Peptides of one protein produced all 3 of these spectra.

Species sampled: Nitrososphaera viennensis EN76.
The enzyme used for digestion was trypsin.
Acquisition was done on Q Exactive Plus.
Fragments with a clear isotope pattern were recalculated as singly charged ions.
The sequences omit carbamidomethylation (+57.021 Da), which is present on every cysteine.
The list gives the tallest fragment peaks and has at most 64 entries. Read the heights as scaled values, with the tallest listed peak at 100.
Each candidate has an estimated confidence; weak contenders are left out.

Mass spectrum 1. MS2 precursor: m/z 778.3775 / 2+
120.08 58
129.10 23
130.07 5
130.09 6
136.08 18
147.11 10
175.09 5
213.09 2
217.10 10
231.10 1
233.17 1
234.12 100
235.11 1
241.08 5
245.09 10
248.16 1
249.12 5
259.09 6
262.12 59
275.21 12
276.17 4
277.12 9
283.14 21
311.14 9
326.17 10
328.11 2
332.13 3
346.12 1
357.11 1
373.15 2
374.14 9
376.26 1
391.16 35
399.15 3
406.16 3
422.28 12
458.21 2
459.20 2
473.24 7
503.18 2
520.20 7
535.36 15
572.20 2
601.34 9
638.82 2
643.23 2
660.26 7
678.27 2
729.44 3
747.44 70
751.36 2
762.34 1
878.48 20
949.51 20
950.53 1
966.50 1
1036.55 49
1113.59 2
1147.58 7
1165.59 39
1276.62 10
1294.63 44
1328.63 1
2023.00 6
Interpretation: NFEESAMPDLFKK [0.99]
Peak annotations: 120.08 imm. F, 129.10 y(1)-H2O+, 130.09 y(1)-NH3+, 147.11 y(1)+, 213.09 internal PD, 231.10 internal EE-CO, 234.12 a(2)+, 241.08 internal EE-H2O, 245.09 b(2)-NH3+, 249.12 internal FE-CO, 259.09 internal EE, 262.12 b(2)+, 275.21 y(2)+, 276.17 internal FK, 277.12 internal FE, 326.17 internal PDL, 328.11 internal EES-H2O, 346.12 internal EES, 373.15 b(3)-H2O+, 374.14 b(3)-NH3+, 391.16 b(3)+, 406.16 internal FEE, 422.28 y(3)+, 473.24 internal PDLF, 503.18 b(4)-NH3+, 520.20 b(4)+, 535.36 y(4)+, 601.34 internal PDLFK, 638.82 y(11)-H2O++, 660.26 b(6)-H2O+, 678.27 b(6)+, 747.44 y(6)+, 878.48 y(7)+, 949.51 y(8)+, 1036.55 y(9)+, 1147.58 y(10)-H2O+, 1165.59 y(10)+, 1276.62 y(11)-H2O+, 1294.63 y(11)+

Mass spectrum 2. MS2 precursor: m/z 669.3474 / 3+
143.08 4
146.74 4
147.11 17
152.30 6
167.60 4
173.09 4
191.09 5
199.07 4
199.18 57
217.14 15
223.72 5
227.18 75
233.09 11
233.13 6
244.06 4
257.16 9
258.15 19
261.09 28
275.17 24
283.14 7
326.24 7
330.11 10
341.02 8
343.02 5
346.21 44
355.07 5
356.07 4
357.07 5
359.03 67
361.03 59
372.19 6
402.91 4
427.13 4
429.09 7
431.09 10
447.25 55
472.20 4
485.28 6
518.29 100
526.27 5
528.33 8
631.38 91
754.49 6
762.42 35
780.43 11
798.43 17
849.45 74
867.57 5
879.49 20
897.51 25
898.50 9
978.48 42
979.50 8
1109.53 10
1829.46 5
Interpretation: LLVGPSSGSVMESMLATAQK [0.99]
Peak annotations: 147.11 y(1)+, 173.09 internal AT, 199.18 a(2)+, 227.18 b(2)+, 233.09 internal ME-CO, 257.16 y(2)-H2O+, 258.15 y(2)-NH3+, 261.09 internal ME, 275.17 y(2)+, 326.24 b(3)+, 346.21 y(3)+, 372.19 internal ATAQ, 447.25 y(4)+, 518.29 y(5)+, 631.38 y(6)+, 762.42 y(7)+, 780.43 b(9)-H2O+, 798.43 b(9)+, 849.45 y(8)+, 879.49 b(10)-H2O+, 897.51 b(10)+, 978.48 y(9)+, 1109.53 y(10)+

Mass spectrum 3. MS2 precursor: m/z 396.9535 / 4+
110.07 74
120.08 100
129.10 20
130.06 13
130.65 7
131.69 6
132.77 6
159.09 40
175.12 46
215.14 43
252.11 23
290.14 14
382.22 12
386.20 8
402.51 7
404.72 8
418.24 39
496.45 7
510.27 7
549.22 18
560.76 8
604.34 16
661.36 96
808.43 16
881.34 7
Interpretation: LEWHNPFGSVKDR [0.99]
Peak annotations: 110.07 imm. H, 120.08 imm. F, 159.09 imm. W, 175.12 y(1)+, 215.14 a(2)+, 252.11 internal HN, 386.20 y(10)+++, 404.72 y(7)++, 418.24 y(3)+, 510.27 y(9)++, 604.34 y(5)+, 661.36 y(6)+, 808.43 y(7)+

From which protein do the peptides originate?
Cysteine synthase (cysM2, A0A060HED8).

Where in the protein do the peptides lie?
LEWHNPFGSVKDR (35-47), NFEESAMPDLFKK (224-236), LLVGPSSGSVMESMLATAQK (265-284).

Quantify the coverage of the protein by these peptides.
Of the 334 residues in the protein, the peptides cover 46, or 14%.